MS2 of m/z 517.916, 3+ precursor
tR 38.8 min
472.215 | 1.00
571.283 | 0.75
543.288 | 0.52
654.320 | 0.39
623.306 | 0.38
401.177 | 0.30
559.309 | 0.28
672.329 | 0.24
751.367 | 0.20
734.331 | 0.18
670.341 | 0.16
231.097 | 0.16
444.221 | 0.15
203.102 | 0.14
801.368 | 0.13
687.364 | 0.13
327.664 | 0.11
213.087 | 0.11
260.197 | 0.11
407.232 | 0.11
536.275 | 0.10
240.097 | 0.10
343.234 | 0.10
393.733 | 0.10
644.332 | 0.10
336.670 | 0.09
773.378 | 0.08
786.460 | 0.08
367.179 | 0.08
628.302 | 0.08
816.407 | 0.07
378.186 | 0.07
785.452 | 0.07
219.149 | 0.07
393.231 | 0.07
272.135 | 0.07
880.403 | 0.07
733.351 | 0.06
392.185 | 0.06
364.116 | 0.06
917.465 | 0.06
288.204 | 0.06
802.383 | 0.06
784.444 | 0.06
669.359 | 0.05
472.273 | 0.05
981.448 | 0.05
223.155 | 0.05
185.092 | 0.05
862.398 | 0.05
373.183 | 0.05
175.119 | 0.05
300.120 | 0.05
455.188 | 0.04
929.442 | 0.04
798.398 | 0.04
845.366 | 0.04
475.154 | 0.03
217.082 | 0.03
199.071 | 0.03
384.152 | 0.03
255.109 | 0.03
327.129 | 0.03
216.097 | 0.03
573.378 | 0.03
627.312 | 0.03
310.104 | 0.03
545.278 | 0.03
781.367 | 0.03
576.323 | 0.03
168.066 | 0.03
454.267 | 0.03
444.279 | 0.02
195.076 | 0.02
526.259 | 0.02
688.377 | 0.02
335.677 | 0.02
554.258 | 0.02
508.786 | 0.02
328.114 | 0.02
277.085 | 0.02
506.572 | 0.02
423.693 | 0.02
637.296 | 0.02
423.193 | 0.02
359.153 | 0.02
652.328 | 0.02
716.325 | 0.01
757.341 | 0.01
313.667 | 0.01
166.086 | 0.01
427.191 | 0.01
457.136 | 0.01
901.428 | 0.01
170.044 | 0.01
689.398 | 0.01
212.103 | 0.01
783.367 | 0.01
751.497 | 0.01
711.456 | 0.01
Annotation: y2+ +LK 260.197, y3+ +M[Oxidation] 407.232, y4+ +E 536.275, y5+ +S 623.306, y6+ +Q 751.367, y7+ +E 880.403, y8+ +T 981.448, b2+ +RD 272.135, b3+ +E 401.177, b4+ +A 472.215, b5+ +V 571.283, b6+ +T 672.329, b6++ 336.670, b7+ +E 801.368, y3-CH4SO+ 343.234, y4-CH4SO+ 472.273, y5-CH4SO+ 559.309, y6-CH4SO+ 687.364, y6-H2O+ 733.351, y6-NH3+ 734.331, y6-H2O++ 367.179, y7-CH4SO+ 816.407, y7-H2O+ 862.398, b2-NH3+ 255.109, b3-NH3+ 384.152, b4-NH3+ 455.188, b5-NH3+ 554.258, b6-H2O+ 654.320, b6-H2O++ 327.664, b7-H2O+ 783.367, b7-H2O++ 392.185, a3+ 373.183, a4+ 444.221, a5+ 543.288, a6+ 644.332, a7+ 773.378, int(SE-H2O) 199.071, int(TE-CO) 203.102, int(TE-H2O) 213.087, int(QS) 216.097, int(SE) 217.082, int(TE) 231.097, int(EM[Oxidation]) 277.085, int(TEQ) 359.153, int(SEM[Oxidation]) 364.116
Best match: RDEAVTEQSEM[Oxidation]LK, probability 0.99
Mods: oxidation on M11
Calculated monoisotopic mass: 1550.7246 Da
Bond coverage: 10 of 12
From protein: Small ribosomal subunit protein bS6 (rpsF, Q9HUM9)
Residues: 92-104
Protein's organism: Pseudomonas aeruginosa

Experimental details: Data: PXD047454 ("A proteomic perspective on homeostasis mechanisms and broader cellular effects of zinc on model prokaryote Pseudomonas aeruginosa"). Biological source: Pseudomonas aeruginosa PAO1. Sample conditions: material: cells; medium: M9 minimal medium; time: 16 h (mid-log phase). Digestion protease: trypsin. MS/MS acquired on Q Exactive.